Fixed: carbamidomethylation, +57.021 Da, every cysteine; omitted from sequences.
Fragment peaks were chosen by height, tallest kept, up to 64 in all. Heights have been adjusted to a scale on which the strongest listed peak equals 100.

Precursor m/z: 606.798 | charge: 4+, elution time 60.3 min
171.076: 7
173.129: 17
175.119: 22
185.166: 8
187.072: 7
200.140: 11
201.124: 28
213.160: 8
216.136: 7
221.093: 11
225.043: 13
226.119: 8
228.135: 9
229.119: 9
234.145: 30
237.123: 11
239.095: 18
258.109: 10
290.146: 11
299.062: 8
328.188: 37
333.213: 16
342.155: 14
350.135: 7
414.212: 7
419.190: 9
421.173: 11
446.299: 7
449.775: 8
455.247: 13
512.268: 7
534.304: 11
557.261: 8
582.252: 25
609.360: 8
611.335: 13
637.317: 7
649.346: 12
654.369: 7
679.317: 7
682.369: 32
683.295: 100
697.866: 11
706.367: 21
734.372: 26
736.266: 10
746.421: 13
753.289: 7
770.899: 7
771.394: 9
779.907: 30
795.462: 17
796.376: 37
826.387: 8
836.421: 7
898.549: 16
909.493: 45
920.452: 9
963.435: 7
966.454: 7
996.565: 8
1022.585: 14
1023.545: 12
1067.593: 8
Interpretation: YGEAMNSLFNTEAHLHYIVSK [firm, 99%]
Mods: none | Matched intensity: 27% | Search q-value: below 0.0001 | Precursor neutral mass: 2423.163 Da
Interpreted peaks: 216.136 (y2-H2O), 221.093 (b2), 234.145 (y2), 258.109 (int. GEA), 333.213 (y3), 350.135 (b3), 414.212 (int. LHY), 421.173 (b4), 446.299 (y4), 534.304 (y9++), 609.360 (y5), 649.346 (y11++), 706.367 (y12++), 736.266 (b7-NH3), 746.421 (y6), 753.289 (b7), 770.899 (y13-H2O++), 771.394 (y13-NH3++), 779.907 (y13++), 996.565 (y8), 1067.593 (y9)
Apparently also in the isolation window: FGHLGVAINLITYEDR (3+), giving 175.119 (y1), 290.146 (y2), 342.155 (b3), 419.190 (y3), 582.252 (y4), 611.335 (b6), 682.369 (b7), 909.493 (b9), 1022.585 (b10)

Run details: Digestion: trypsin. Acquired with HCD fragmentation.